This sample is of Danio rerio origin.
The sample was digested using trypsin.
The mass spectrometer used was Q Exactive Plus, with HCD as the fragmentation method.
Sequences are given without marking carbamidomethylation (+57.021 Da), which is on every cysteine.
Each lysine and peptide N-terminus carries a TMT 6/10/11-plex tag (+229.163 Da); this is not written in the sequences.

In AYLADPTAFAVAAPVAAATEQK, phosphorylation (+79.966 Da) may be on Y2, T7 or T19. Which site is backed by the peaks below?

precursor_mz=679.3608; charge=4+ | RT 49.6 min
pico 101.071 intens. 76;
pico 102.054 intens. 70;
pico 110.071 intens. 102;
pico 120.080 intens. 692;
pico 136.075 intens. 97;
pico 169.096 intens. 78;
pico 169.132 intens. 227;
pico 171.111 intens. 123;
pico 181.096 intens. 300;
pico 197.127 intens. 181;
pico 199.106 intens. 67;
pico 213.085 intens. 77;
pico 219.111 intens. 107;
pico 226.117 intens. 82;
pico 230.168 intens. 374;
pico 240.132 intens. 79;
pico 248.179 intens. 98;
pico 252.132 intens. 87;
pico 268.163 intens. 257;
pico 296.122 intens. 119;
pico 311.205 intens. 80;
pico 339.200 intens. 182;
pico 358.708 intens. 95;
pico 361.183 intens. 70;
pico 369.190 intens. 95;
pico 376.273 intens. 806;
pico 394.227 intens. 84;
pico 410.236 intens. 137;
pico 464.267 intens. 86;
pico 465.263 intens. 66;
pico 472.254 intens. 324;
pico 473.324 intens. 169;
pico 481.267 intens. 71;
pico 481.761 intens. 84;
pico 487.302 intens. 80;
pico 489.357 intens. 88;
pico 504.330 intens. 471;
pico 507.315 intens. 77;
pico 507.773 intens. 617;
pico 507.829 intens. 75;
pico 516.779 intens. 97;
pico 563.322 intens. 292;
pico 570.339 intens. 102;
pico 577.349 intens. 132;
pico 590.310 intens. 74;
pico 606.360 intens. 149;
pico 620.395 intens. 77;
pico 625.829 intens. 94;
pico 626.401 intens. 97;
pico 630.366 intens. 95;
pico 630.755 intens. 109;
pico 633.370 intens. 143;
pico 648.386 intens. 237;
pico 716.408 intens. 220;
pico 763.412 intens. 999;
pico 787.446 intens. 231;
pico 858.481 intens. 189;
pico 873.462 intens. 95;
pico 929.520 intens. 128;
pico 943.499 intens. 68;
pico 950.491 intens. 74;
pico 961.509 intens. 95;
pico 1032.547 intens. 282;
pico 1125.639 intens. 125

Ion(s) b7 at 961.509 and b8 at 1032.547: match for T19, no match for T7. Agreement with b4 at 648.386, b5 at 763.412 and b8 at 1032.547 is found for T19 but not for Y2. Modification site T19, peptide AYLADPTAFAVAAPVAAAT(+79.97)EQK.

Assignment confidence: 0.99
Annotation: {"Q immonium": 101.07, "E immonium": 102.05, "F immonium": 120.08, "Y immonium": 136.08, "internal AP": 169.10, "internal PV-CO": 169.13, "internal AV": 171.11, "internal PT-H2O": 181.10, "internal PV": 197.13, "internal PT": 199.11, "internal DP": 213.09, "internal AF": 219.11, "whole tag": 230.17, "internal AAP": 240.13, "internal APV": 268.16, "internal VAAP": 339.20, "y4-H3PO4(2+)": 358.71, "y1": 376.27, "y5-H3PO4(2+)": 394.23, "internal PVAAA": 410.24, "b2": 464.27, "y7-H3PO4(2+)": 465.26, "y2-NH3": 487.30, "y2": 504.33, "y9-H3PO4(2+)": 563.32, "b3": 577.35, "a4": 620.40, "y3": 633.37, "b4": 648.39, "y4-H3PO4": 716.41, "b5": 763.41, "y5-H3PO4": 787.45, "y6-H3PO4": 858.48, "y7-H3PO4": 929.52, "b7-H2O": 943.50, "b7": 961.51, "b8": 1032.55, "y9-H3PO4": 1125.64}